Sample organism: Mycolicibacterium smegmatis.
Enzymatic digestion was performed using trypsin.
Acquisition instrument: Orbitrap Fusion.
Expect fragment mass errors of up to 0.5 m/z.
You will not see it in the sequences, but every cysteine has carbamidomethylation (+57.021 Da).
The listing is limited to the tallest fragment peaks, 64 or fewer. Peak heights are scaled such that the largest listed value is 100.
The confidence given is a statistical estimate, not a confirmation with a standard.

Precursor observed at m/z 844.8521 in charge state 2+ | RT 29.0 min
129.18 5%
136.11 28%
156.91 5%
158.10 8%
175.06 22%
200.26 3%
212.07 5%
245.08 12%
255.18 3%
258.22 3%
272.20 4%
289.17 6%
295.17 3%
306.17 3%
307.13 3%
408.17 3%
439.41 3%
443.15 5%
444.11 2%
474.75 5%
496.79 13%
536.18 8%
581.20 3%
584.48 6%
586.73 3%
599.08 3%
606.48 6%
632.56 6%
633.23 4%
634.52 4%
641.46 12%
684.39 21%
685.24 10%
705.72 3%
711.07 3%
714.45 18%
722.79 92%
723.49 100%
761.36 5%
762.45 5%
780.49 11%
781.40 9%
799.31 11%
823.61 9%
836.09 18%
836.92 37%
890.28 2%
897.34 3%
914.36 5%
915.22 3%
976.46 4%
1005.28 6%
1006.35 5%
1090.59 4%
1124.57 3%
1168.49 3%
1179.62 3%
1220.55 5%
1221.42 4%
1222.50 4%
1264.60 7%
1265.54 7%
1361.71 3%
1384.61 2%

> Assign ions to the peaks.
175.06 (y1+); 306.17 (y2+); 684.39 (y5+); 799.31 (y6+); 914.36 (y7+); 641.46 (y10++); 722.79 (y11++); 780.49 (y12++); 245.08 (b2+); 408.17 (b3+); 890.28 (b7+); 1005.28 (b8+); 1220.55 (b10+); 158.10 (y1-NH3+); 289.17 (y2-NH3+); 897.34 (y7-NH3+); 1264.60 (y10-NH3+); 836.09 (p-H2O++); 136.11 (imm(Y)); 685.24 (y5+ isotope); 915.22 (y7+ isotope); 1006.35 (b8+ isotope); 1265.54 (y10-NH3+ isotope)

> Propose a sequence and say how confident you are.
  EDYPNRDDTNYMR - 0.99

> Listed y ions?
y1, y2, y5, y6, y7, y10, y11 and y12.

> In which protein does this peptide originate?
Succinate dehydrogenase flavoprotein subunit (sdhA, I7FYK4), residues 538 to 550.

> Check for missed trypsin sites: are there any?
The count is 1, after R6.

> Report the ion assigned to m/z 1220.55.
Peak at m/z 1220.55, assigned b10+: the first 10 residues (EDYPNRDDTN), charge 1+.